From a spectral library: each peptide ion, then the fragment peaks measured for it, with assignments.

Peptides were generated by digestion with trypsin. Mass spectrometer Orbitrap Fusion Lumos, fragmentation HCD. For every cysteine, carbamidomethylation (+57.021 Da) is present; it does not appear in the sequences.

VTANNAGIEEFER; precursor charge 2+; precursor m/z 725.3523
101.0714 0.19
110.0718 0.61
120.0813 0.35 "immonium F"
129.1028 0.88
130.0868 0.28
136.0763 0.85
141.0664 0.28
143.1184 0.26
147.1134 0.40
158.0930 0.67 "y1-17"
171.0771 0.15
173.1291 0.42 "a2"
175.1196 0.43 "y1"
183.1135 0.38 "b2-18"
186.0880 0.41 "internal AN"
187.1085 0.16
199.1812 0.24
201.1241 0.51 "b2"
229.1191 0.18
242.1146 0.35
248.1615 0.24
254.1509 0.22 "b3-18"
260.1073 0.36
322.1888 0.16
359.1943 0.21
579.3270 0.17
709.3174 0.44 "y5"
715.3741 0.16
723.3822 0.48 "b8-18"
733.8734 0.15
747.4004 0.24
822.4020 0.16 "y6"
872.4279 0.31
879.4215 1.00 "y7"
907.4790 0.22
950.4587 0.42 "y8"
1064.5033 0.26 "y9"
1120.5442 0.21
1178.5441 0.17 "y10"
1249.5836 0.18 "y11"
Chance of being right: 99%